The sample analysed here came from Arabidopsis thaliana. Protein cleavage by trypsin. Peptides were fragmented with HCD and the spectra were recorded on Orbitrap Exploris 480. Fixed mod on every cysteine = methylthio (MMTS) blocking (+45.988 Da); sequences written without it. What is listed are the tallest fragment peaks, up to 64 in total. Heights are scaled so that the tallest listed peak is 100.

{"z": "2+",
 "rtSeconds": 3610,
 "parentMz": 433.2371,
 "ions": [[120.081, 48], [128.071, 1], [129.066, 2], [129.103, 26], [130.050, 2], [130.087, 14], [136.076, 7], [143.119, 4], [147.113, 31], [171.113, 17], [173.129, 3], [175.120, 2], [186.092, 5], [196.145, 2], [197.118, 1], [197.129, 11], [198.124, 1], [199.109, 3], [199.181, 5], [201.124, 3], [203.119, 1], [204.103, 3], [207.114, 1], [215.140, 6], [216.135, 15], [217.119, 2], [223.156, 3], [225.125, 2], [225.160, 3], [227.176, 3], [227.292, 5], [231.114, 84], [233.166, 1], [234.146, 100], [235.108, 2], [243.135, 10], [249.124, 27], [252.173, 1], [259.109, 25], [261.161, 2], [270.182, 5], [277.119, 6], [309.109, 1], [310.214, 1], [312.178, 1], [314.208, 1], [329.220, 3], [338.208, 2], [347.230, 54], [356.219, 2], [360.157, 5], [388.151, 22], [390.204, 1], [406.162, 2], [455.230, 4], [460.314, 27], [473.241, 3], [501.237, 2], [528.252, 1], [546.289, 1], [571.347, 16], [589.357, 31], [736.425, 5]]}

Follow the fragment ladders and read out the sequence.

With m/z 433.2371 and charge 2+, the precursor has a neutral mass of 864.460 Da.

y ladder, starting at 19.018 for water plus a proton, read from the C-terminus:
y1 147.113: +128.095 = K
y2 234.146: +87.033 = S
y3 347.230: +113.084 = L/I
y4 460.314: +113.084 = L/I
y5 589.357: +129.043 = E
y6 736.425: +147.068 = F
Final y -> MH+: 129.04 = E

Take a proton (1.007) as the start and read the b series from the N-terminus:
b2 277.119: +276.112 = a mass that would fit E + F
b3 406.162: +129.043 = E

The matching peptide is EFEIISK; 864.459 Da is its calculated mass. The ladders do not distinguish L from I.

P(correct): 99%
Fragment assignments:
* 234.146 = y2
* 347.230 = y3
* 120.081 = Imm-F
* 589.357 = y5
* 147.113 = y1
* 249.124 = a2
* 460.314 = y4
* 129.103 = y1-H2O
* 259.109 = b2-H2O
* 388.151 = b3-H2O
* 571.347 = y5-H2O
* 216.135 = y2-H2O
* 130.087 = y1-NH3
* 243.135 = internal-EI
* 215.140 = internal-EI-CO
* 277.119 = b2
* 736.425 = y6
* 199.181 = internal-II-CO
* 201.124 = internal-IS
* 329.220 = y3-H2O
* 227.176 = internal-II
* 173.129 = internal-IS-CO
* 406.162 = b3
* 338.208 = internal-EII-H2O
* 217.119 = y2-NH3
* 501.237 = b4-H2O
* 225.125 = internal-EI-H2O
* 356.219 = internal-EII
* 314.208 = internal-IIS
* 390.204 = internal-FEI